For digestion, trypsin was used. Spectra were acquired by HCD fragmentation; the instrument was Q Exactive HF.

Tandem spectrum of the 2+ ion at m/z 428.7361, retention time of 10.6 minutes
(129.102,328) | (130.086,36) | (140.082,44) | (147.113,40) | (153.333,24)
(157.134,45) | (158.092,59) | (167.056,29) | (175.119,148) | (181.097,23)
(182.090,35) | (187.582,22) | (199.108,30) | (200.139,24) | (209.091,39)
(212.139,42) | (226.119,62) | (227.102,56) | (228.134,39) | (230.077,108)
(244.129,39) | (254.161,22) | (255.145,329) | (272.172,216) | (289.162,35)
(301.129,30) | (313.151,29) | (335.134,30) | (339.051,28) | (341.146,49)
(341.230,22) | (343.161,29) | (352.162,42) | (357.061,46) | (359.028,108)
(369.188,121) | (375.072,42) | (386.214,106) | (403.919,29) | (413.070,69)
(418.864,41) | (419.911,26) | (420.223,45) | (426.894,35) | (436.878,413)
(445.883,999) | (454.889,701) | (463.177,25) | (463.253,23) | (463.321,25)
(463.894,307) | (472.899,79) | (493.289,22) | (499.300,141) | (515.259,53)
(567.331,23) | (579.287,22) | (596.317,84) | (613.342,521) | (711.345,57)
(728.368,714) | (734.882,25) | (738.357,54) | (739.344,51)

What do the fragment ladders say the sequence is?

The precursor ion (m/z 428.7361, charge 2+) has a neutral mass of 855.458 Da.

y series, C-terminal end first, starting from the mass of water plus a proton (19.018):
y1 175.119: +156.101 = R
y2 272.172: +97.053 = P
y3 386.214: +114.042 = N
y4 499.300: +113.086 = L/I
y5 613.342: +114.042 = N
y6 728.368: +115.026 = D
MH+ - last y ion: 128.10 = K

The matching sequence is KDNLNPR, which has a calculated mass of 855.456 Da. The masses do not tell L from I, so that choice is not read from the ladders.

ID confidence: secure, 99%
Annotation: 728.37 = y6, 613.34 = y5, 255.15 = y2-NH3, 272.17 = y2, 175.12 = y1, 499.30 = y4, 369.19 = y3-NH3, 386.21 = y3, 596.32 = y5-NH3, 226.12 = b2-H2O, 158.09 = y1-NH3, 711.35 = y6-NH3, 227.10 = b2-NH3, 341.15 = b3-NH3, 420.22 = precursor-NH3²⁺, 244.13 = b2, 343.16 = int. DNL, 254.16 = y2-H2O